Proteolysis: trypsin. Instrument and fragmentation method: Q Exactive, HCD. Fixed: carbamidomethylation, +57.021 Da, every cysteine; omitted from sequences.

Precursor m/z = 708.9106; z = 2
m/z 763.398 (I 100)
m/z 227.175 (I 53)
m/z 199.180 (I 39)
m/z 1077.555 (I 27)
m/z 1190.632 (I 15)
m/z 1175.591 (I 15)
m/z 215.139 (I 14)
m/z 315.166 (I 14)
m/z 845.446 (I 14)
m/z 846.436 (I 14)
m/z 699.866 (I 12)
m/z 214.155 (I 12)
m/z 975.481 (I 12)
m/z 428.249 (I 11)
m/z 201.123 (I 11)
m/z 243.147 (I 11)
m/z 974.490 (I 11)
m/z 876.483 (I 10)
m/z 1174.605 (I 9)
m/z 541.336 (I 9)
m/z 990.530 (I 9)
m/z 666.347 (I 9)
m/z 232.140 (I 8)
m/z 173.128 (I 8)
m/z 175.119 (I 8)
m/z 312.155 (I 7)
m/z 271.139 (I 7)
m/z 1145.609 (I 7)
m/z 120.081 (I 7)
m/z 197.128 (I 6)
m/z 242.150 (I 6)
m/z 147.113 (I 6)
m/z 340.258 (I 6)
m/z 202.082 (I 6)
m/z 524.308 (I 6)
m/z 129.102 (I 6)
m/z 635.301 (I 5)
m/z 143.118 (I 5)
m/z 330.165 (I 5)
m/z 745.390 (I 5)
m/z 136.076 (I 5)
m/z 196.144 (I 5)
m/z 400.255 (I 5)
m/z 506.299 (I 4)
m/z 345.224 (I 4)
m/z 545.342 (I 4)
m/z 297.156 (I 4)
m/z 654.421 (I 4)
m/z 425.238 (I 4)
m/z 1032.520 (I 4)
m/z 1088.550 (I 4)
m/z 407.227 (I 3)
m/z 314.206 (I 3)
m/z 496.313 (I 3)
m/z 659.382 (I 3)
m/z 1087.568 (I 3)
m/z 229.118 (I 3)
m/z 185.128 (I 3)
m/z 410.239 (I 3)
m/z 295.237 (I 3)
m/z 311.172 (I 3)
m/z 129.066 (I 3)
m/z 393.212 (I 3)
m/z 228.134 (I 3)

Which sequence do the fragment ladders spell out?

Precursor neutral mass is 1415.807 Da (m/z 708.9106, charge state 2+).

Series: y; read from: C-terminus; start: water plus a proton (19.018):
y1 147.113: +128.095 = K
y? 666.347: +519.234 = a gap, left open
y? 763.398: +97.051 = P
y? 876.483: +113.085 = L/I
y? 990.530: +114.047 = N
y? 1077.555: +87.025 = S
y? 1190.632: +113.077 = L/I
Last y ion to whole peptide (MH+): 226.18 = perhaps L/I + L/I

b series, reading in from the N-terminus, initial value a proton (1.007):
b2 227.175: +226.168 = perhaps L/I + L/I
b3 340.258: +113.083 = L/I
b5 541.336: +201.078 = a gap (could be N + S, in either order)
b6 654.421: +113.085 = L/I

Putting the steps together: <226.168>LSNLP<519.234>K. This is not a full sequence. L stands for leucine or isoleucine, which have the same mass.

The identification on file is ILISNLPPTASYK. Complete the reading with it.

226.168 = IL (calculated 226.168)
519.234 = PTASY (calculated 519.233)
Its calculated mass is 1415.802 Da, and the precursor gives 1415.807.

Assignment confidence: 99%
Peak labels: [(129.10, "y1-18"), (136.08, "Y immonium"), (147.11, "y1"), (173.13, "internal IS-28"), (199.18, "a2"), (201.12, "internal IS"), (202.08, "internal SN"), (227.18, "b2"), (228.13, "internal NL"), (297.16, "internal ISN-18"), (314.21, "internal LIS"), (315.17, "internal ISN"), (340.26, "b3"), (428.25, "internal LISN"), (524.31, "b5-17"), (541.34, "b5"), (654.42, "b6"), (666.35, "y6"), (745.39, "y7-18"), (763.40, "y7"), (876.48, "y8"), (990.53, "y9"), (1077.56, "y10"), (1190.63, "y11")]